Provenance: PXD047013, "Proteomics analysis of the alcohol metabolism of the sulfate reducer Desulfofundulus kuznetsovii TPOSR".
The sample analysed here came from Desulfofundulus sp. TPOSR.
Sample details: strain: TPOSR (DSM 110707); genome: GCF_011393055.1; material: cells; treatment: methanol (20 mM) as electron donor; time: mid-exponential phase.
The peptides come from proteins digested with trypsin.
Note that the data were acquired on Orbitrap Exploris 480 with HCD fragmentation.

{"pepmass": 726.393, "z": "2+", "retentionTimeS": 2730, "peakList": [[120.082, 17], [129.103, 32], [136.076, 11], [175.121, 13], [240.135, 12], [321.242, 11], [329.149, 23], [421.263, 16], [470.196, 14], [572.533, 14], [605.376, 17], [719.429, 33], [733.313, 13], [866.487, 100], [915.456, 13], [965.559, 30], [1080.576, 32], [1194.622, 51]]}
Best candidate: ASVNDVFNAIFVR
Confidence: 99%
Chemical formula: C66H102N18O19 | Calculated monoisotopic mass: 1450.7569 Da | Share of listed intensity explained: 74% | Bond coverage: 8 of 12 | Precursor neutral mass: 1450.771 Da | Termini: one end was not made by the enzyme | Stretches of unproven order: A1-V3, A9-I10, F11-V12
Assignments:
y1 175.121
y3 421.263
y5 605.376
y6 719.429
y7 866.487
y8 965.559
y9 1080.576
y10 1194.622
b3-H2O 240.135
b5-NH3 470.196
imm. F 120.082